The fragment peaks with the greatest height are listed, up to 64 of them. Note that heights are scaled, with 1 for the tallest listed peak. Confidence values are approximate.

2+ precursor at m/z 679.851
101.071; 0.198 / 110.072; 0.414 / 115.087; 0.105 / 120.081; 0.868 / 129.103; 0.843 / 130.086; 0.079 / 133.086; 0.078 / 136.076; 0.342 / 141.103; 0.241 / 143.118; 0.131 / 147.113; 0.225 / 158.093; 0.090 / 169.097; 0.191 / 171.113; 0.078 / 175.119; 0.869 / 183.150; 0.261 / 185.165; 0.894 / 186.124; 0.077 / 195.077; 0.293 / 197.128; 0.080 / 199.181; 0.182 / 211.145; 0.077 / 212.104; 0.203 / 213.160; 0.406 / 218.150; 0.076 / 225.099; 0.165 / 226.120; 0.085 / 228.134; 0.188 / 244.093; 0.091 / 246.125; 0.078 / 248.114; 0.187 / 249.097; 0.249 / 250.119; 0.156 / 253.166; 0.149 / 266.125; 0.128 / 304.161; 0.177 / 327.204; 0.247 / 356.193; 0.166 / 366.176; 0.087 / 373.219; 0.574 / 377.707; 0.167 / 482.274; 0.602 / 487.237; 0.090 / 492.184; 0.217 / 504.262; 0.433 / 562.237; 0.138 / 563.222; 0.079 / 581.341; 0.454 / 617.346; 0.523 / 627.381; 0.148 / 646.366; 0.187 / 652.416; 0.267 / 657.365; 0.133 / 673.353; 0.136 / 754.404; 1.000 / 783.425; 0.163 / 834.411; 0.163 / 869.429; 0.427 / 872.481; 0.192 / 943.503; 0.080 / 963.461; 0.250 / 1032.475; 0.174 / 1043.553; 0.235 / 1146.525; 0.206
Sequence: VINYN(+0.98)HLMPTR [near certain, 99%]
Molecular formula: C60H95N17O17S
Monoisotopic mass: 1357.6813 Da
Bonds covered: 8 of 10
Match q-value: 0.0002
Taxon: Neurospora crassa
Measured neutral mass: 1357.687 Da
Assigned peaks:
y1 175.119
y3 373.219
y4 504.262
y5 617.346
y6 754.404
y6++ 377.707
y7 869.429
y9 1146.525
b2 213.160
b3 327.204
y1-NH3 158.093
y3-NH3 356.193
y4-NH3 487.237
a2 185.165
int(IN) 228.134
int(N(+0.98)HL) 366.176
Imm-H 110.072
Imm-Y 136.076

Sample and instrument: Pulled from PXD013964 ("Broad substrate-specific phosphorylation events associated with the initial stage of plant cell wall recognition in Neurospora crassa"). The sample was prepared from Neurospora crassa. Sample details: strain: FGSC 2489; genotype: wild type; medium: Vogel's salts, pre-grown on 2% sucrose; treatment: D-galacturonic acid + L-rhamnose; dose: 1 mM each; time: 2 minute. Peptides were produced with trypsin as the protease. The measurements were made on Q Exactive.